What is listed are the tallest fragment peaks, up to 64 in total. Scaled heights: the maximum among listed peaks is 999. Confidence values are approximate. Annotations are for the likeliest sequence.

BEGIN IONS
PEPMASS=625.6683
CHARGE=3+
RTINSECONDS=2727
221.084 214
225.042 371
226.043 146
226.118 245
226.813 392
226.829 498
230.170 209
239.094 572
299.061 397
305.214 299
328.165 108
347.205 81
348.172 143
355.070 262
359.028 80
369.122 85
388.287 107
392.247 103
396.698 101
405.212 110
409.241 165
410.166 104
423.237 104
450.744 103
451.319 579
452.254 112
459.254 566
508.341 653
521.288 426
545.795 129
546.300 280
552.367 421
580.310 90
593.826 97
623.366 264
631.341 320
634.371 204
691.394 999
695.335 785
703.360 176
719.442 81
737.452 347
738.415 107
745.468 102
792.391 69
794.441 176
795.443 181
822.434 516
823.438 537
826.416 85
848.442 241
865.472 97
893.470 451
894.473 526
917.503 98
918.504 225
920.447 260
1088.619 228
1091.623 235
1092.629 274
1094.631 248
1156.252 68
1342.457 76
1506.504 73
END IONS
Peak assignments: y1 (451.32); y2 (552.37); y4 (737.45); b1 (452.25); b2 (580.31); b3 (695.34); b4 (792.39); b5 (920.45); y4-H2O (719.44); b3-CH4SO (631.34); cleaved tag (305.21)
Match: [TMTpro]-M[Oxidation]QDPQFAGQTK[TMTpro]
Estimated confidence: almost certain, 99%
Monoisotopic mass: 1873.9853 Da
Share of listed intensity explained: 21%
Cleavages seen: 8 of 10
Neutral mass: 1873.983 Da

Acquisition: The peptides come from proteins digested with trypsin. Data acquired on Orbitrap Fusion Lumos.